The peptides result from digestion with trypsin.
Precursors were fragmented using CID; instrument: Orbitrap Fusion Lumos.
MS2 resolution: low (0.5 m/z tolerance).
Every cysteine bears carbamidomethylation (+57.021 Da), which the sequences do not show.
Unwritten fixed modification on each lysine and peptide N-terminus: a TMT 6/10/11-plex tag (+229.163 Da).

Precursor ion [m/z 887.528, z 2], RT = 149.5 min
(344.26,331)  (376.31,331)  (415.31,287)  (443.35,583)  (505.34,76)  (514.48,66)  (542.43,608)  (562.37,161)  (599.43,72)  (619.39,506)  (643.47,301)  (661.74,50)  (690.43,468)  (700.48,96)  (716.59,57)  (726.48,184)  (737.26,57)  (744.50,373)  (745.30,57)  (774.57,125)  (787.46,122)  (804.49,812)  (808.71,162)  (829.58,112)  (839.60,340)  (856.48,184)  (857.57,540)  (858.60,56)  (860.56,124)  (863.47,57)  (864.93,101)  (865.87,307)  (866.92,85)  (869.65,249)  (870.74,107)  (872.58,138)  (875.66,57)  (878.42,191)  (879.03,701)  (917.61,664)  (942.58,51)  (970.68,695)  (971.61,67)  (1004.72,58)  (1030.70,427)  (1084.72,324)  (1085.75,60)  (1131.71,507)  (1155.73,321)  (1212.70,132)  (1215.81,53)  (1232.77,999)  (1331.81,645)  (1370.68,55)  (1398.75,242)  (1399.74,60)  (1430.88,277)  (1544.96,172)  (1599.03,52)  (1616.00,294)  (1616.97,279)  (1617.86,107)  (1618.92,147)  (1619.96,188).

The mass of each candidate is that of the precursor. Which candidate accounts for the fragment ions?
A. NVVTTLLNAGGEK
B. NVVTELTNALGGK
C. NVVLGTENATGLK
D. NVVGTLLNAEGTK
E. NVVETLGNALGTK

The answer is A.

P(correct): 0.99
Labelled peaks:
* 376.31 = y1
* 505.34 = y2
* 562.37 = y3
* 619.39 = y4
* 690.43 = y5
* 804.49 = y6
* 917.61 = y7
* 1030.70 = y8
* 1131.71 = y9
* 1232.77 = y10
* 1331.81 = y11
* 1430.88 = y12
* 344.26 = b1
* 443.35 = b2
* 542.43 = b3
* 643.47 = b4
* 744.50 = b5
* 857.57 = b6
* 970.68 = b7
* 1084.72 = b8
* 1155.73 = b9
* 1212.70 = b10
* 1398.75 = b12
* 787.46 = y6-NH3
* 1215.81 = y10-NH3
* 726.48 = b5-H2O
* 839.60 = b6-H2O
* 415.31 = a2
* 514.48 = a3
* 716.59 = a5
* 829.58 = a6
* 942.58 = a7
* 878.42 = prec-H2O 2+
* 745.30 = b5 M+1
* 858.60 = b6 M+1
* 971.61 = b7 M+1
* 1085.75 = b8 M+1
* 1399.74 = b12 M+1